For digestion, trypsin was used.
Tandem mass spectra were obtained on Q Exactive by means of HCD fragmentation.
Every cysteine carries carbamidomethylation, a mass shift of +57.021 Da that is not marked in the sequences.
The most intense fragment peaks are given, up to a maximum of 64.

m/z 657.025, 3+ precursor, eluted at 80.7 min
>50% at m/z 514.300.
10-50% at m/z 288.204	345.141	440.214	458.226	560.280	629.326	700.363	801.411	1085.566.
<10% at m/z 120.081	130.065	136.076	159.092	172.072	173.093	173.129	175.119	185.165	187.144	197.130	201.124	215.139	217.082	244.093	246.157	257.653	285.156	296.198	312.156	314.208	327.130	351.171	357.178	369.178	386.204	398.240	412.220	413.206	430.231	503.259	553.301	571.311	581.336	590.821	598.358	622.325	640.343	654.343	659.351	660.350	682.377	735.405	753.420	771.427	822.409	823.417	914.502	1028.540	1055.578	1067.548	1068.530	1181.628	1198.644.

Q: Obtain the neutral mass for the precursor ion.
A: Applying (m/z − 1.00728) × 3 yields 1968.053 Da.

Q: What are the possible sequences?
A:
  AGDTIITVIGNLTADPELR [0.99]

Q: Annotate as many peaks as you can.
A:
y4	514.300
y7	801.411
y6	700.363
y2	288.204
y5	629.326
y10	1085.566
b5	458.226
b5-H2O	440.214
b4	345.141
b4-H2O	327.130
b8-H2O	753.420
a5	430.231
internal IGN	285.156
y10-NH3	1068.530
y1	175.119
internal ITV-H2O	296.198
y8	914.502
internal TV	201.124
b6	571.311
internal TI-H2O	197.130
internal TI	215.139
y11	1198.644
b3	244.093
internal TV-CO	173.129
b6-H2O	553.301
b11	1055.578
y9	1028.540
b8	771.427
y11-H2O++	590.821
y4++	257.653
y10-H2O	1067.548
internal TI-CO	187.144
internal GN	172.072
internal TA	173.093
b7-H2O	654.343
internal GNLT	386.204
y11-NH3	1181.628
internal DT	217.082
internal ITV	314.208
internal IGNL	398.240

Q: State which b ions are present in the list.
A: b3, b4, b5, b6, b8 and b11.